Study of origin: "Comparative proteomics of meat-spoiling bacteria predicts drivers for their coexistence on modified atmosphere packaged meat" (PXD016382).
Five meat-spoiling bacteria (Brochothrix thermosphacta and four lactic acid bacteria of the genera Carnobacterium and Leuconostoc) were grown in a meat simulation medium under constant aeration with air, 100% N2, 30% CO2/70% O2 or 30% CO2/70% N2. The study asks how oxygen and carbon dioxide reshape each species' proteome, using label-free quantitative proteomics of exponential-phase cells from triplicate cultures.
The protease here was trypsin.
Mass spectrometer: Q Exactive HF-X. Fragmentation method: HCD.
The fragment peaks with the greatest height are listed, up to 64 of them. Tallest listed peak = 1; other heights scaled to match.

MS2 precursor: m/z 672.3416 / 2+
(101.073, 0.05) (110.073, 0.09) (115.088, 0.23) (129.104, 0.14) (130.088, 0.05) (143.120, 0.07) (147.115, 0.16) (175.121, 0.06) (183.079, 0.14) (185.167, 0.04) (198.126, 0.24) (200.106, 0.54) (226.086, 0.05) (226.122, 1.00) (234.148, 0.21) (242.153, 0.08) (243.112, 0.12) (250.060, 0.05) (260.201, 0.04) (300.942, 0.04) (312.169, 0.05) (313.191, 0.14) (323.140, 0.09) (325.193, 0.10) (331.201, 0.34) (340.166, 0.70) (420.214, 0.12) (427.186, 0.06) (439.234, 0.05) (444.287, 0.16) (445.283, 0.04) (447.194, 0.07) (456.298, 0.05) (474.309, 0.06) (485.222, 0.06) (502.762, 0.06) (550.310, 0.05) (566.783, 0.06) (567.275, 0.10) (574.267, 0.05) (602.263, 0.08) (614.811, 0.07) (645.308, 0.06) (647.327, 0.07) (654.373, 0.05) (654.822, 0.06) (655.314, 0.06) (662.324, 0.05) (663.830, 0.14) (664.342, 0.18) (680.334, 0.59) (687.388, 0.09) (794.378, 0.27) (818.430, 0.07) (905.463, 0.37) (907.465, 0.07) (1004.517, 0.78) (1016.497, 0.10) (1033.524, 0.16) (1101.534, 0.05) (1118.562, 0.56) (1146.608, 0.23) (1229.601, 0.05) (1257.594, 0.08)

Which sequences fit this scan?
PQNPINPYGESK
Reliability: 99%

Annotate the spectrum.
immonium Q at 101.073; y1-H2O at 129.104; y1-NH3 at 130.088; y1 at 147.115; a2 at 198.126; b2 at 226.122; y2 at 234.148; internal QN at 243.112; a3 at 312.169; b3-NH3 at 323.140; internal NPI at 325.193; b3 at 340.166; y4 at 420.214; internal NPIN at 439.234; internal PYGE at 447.194; y9(2+) at 502.762; b5 at 550.310; y11-H2O(2+) at 614.811; b6-NH3 at 647.327; y6-H2O at 662.324; p-NH3(2+) at 663.830; y6 at 680.334; y7 at 794.378; y8 at 907.465; y9 at 1004.517; y10-NH3 at 1101.534; y10 at 1118.562; y11-NH3 at 1229.601